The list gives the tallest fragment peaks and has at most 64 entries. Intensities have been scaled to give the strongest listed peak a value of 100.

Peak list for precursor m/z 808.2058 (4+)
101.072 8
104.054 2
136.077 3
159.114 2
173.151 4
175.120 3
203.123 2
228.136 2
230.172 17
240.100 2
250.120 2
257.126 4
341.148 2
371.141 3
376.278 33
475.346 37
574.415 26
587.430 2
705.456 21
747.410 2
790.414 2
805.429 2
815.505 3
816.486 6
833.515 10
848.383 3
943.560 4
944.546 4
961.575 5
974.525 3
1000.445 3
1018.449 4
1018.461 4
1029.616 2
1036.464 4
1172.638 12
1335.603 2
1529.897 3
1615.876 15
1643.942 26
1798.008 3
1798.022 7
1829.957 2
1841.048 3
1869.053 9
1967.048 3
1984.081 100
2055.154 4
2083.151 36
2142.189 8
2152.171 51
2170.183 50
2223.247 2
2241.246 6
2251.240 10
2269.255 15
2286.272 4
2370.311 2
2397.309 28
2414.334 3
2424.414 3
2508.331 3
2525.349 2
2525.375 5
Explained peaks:
101.07	imm. Q
104.05	imm. M
136.08	imm. Y
228.14	internal VQ
230.17	whole tag
257.13	internal QQ
341.15	internal PGAD
376.28	y1
475.35	y2
574.42	y3
587.43	b1
705.46	y4
816.49	y5-NH3
833.52	y5
944.55	y6-NH3
961.58	y6
1172.64	b6
1529.90	b7
1643.94	b8
1798.01	b10
1841.05	a11
1869.05	b11
1967.05	b12-NH3
1984.08	b12
2055.15	a13
2083.15	b13
2142.19	a14
2152.17	b14-H2O
2170.18	b14
2241.25	a15
2251.24	b15-H2O
2269.26	b15
2397.31	b16
2508.33	b17-NH3
2525.35	b17
Sequence: [TMT6plex]-K[TMT6plex]SGYYDK[TMT6plex]NPGADVSVQQMVVK[TMT6plex] (prob. 99%)
PTMs: a TMT 6/10/11-plex tag on the N-terminus, a TMT 6/10/11-plex tag on K1, a TMT 6/10/11-plex tag on K7 and a TMT 6/10/11-plex tag on K21 | Backbone bonds with an ion: 15 of 20 | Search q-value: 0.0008 | Protein: sn-glycerol-3-phosphate-binding periplasmic protein UgpB (ugpB, Q0K995)

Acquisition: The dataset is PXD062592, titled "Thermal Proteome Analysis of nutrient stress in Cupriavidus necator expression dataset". The sample was prepared from Cupriavidus necator H16. Conditions of this sample: strain: H16; material: cells. The enzyme used for digestion was trypsin. Mass spectrometer used: Q Exactive. Multiply charged fragments may be listed at their singly charged m/z, since the data were charge-deconvoluted.